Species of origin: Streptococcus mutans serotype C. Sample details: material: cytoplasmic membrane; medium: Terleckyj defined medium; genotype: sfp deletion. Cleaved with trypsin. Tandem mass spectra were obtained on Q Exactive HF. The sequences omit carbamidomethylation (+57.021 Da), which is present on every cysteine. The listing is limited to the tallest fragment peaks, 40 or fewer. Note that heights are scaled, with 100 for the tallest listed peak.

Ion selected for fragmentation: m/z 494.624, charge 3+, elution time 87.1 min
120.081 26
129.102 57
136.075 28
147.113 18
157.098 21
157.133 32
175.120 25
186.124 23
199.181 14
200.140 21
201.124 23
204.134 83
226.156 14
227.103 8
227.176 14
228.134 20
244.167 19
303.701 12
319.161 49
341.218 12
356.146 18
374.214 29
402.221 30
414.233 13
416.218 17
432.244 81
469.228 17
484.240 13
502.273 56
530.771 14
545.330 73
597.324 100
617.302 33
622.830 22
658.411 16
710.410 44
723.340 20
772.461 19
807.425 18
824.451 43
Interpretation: KPEELINIILDGK
Confidence: 99%
Modifications: none | Calculated mass: 1480.8501 Da | Share of listed intensity explained: 66% | Neutral mass: 1480.850 Da | Residues the ladder does not order: K1-P2
Explained peaks: 147.113 y1; 204.134 y2; 319.161 y3; 432.244 y4; 545.330 y5; 658.411 y6; 772.461 y7; 226.156 b2; 484.240 b4; 597.324 b5; 710.410 b6; 824.451 b7; 129.102 y1-H2O; 186.124 y2-H2O; 414.233 y4-H2O; 807.425 b7-NH3; 199.181 int(LI-CO); 200.140 int(IN-CO); 227.103 int(PE); 227.176 int(LI); 228.134 int(IN); 341.218 int(LIN); 356.146 int(PEE); 469.228 int(PEEL)